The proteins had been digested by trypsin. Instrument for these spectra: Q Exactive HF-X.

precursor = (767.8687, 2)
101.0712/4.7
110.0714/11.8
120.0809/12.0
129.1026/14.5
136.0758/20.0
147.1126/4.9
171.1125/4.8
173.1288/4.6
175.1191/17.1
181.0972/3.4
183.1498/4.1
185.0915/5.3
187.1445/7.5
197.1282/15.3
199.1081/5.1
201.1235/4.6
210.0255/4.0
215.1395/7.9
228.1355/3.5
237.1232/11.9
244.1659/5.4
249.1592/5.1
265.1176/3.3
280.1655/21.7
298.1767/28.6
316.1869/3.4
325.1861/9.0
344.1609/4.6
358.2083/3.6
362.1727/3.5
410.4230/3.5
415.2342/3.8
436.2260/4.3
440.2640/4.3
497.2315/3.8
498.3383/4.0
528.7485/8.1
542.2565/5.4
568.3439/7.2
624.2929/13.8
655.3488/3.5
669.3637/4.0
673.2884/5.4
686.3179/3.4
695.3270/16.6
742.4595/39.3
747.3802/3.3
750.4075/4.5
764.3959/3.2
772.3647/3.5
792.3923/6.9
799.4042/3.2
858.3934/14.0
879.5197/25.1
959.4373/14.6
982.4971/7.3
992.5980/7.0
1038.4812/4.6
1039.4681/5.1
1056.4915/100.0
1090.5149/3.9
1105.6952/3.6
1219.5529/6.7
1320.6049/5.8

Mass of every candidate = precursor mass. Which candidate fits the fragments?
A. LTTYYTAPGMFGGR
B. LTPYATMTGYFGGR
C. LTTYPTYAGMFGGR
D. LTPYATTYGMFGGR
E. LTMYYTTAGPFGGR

C (LTTYPTYAGMFGGR).

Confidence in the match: secure
Fragment annotation: 120.0809 (F immonium); 136.0758 (Y immonium); 171.1125 (int PT-CO); 175.1191 (y1); 181.0972 (int PT-H2O); 187.1445 (a2); 197.1282 (b2-H2O); 199.1081 (int PT); 215.1395 (b2); 237.1232 (int TY-CO); 265.1176 (int TY); 298.1767 (b3-H2O); 316.1869 (b3); 344.1609 (int TYP-H2O); 362.1727 (int TYP); 436.2260 (y4); 528.7485 (y10++); 624.2929 (y6); 695.3270 (y7); 858.3934 (y8); 959.4373 (y9); 1038.4812 (y10-H2O); 1039.4681 (y10-NH3); 1056.4915 (y10); 1219.5529 (y11); 1320.6049 (y12)